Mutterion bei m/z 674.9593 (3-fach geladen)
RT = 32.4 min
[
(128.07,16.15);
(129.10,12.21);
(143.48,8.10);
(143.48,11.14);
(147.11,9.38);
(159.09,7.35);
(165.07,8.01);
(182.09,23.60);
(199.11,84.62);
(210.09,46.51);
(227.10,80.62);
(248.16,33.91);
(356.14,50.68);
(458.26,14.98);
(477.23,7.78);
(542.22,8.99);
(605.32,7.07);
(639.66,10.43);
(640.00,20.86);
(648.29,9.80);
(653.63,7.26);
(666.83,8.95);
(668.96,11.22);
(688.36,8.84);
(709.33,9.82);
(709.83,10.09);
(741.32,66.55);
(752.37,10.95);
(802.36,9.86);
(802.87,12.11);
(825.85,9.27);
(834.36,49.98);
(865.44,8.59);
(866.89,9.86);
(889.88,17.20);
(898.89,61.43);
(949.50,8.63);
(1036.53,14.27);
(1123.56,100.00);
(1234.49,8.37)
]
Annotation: 199.11 [a2], 227.10 [b2], 741.32 [y13 2+], 898.89 [y15 2+], 356.14 [b3], 834.36 [y14 2+], 248.16 [y2], 889.88 [y15-H2O 2+], 129.10 [y1-H2O], 802.87 [y14-CH4SO 2+ isotope], 668.96 [p-H2O 3+], 752.37 [y6], 709.83 [y13-CH4SO 2+ isotope], 802.36 [y14-CH4SO 2+], 866.89 [y15-CH4SO 2+], 709.33 [y13-CH4SO 2+], 648.29 [y11 2+], 147.11 [y1], 825.85 [y14-NH3 2+], 542.22 [b4], 688.36 [y6-CH4SO], 865.44 [y7], 477.23 [y4], 159.09 [imm(W)], 653.63 [p-CH4SO 3+], 605.32 [y5]
Hits:
1) [Delta:H(2)C(2)]-AEEWGEDDEAIM[Oxidation]KNDTK (fairly high)
Modifications: an acetaldehyde adduct on the N-terminus and oxidation on M12
Calculated mass: 2021.8524 Da
Mass error: +1.8 ppm
Protein match: Condensin complex subunit dpy-26 (dpy-26, G5EGE9)
Taxon: Caenorhabditis elegans
Neutral mass: 2021.856 Da
Stretches of unproven order: A1-E2, G5-E6, D7-A10, N14-D15

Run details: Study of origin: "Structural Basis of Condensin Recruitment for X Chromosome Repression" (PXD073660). The material is from Caenorhabditis elegans. Sample details: treatment: BS3 cross-linking; dose: 0.5 mM BS3; extract: in-gel trypsin digest of cross-linked bands. Enzyme used for proteolysis: trypsin. The instrument was Orbitrap Ascend.